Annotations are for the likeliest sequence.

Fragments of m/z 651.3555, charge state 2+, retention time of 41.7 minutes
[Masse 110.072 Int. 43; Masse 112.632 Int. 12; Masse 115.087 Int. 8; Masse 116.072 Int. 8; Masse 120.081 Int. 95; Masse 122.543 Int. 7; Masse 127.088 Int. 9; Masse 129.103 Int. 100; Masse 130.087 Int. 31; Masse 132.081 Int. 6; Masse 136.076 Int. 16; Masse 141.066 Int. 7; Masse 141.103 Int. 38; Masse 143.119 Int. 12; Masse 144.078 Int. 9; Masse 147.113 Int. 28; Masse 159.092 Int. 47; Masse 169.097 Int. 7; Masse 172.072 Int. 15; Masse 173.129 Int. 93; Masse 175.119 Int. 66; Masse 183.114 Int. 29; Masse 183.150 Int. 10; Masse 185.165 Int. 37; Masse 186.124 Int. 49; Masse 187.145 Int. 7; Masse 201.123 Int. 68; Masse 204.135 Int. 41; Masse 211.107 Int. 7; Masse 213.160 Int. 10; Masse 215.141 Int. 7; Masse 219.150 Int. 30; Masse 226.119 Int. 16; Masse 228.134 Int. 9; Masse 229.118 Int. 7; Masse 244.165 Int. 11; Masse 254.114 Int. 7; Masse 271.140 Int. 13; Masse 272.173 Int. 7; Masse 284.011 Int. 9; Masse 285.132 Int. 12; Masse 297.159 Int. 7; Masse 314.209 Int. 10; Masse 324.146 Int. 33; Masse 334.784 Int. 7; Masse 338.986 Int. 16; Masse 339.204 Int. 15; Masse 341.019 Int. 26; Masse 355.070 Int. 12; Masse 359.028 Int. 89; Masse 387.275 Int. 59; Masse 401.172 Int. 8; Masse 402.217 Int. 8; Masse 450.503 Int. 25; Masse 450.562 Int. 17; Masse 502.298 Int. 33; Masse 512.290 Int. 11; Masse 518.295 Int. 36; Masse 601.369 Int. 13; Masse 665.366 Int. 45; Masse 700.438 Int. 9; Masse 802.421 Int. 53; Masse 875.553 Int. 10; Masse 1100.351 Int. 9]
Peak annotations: {"y1-H2O": 129.103, "F immonium": 120.081, "a2": 173.129, "b2": 201.123, "y7": 802.421, "y2-H2O": 186.124, "W immonium": 159.092, "y6": 665.366, "H immonium": 110.072, "y2": 204.135, "y5": 518.295, "y1-NH3": 130.087, "b2-H2O": 183.114, "y1": 147.113, "b3": 314.209}
Proposed sequence: SLLWHFSNLGK, probability 0.99
Theoretical neutral mass: 1300.6928 Da; Explained intensity: 48%; Backbone bonds with an ion: 7 of 10; Protein's organism: Homo sapiens; Order not shown by the fragments: S1-L2, S7-L9

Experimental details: Material from Homo sapiens was analysed. Digested with trypsin. Precursors were fragmented using HCD.